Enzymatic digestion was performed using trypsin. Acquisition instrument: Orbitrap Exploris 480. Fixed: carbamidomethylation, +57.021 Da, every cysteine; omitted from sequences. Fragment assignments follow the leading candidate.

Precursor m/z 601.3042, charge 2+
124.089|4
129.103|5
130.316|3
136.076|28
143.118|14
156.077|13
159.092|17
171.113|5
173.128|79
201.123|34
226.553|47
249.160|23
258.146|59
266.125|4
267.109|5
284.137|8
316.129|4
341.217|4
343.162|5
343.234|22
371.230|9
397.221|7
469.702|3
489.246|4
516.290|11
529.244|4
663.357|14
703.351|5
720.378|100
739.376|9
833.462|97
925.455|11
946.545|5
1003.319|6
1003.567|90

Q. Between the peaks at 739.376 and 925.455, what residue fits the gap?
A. The two peaks differ by 186.079; this matches tryptophan (W), residue mass 186.079.

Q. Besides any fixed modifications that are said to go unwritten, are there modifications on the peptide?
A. Negative.

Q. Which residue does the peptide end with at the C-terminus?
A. H, that is, histidine.

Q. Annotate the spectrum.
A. immonium Y 136.076 | y1 156.077 | immonium W 159.092 | a2 249.160 | y2-H2O 266.125 | y2-NH3 267.109 | y2 284.137 | y3 397.221 | y6 739.376 | y7 925.455

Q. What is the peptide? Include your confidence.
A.
* IYWENVLQH, 0.99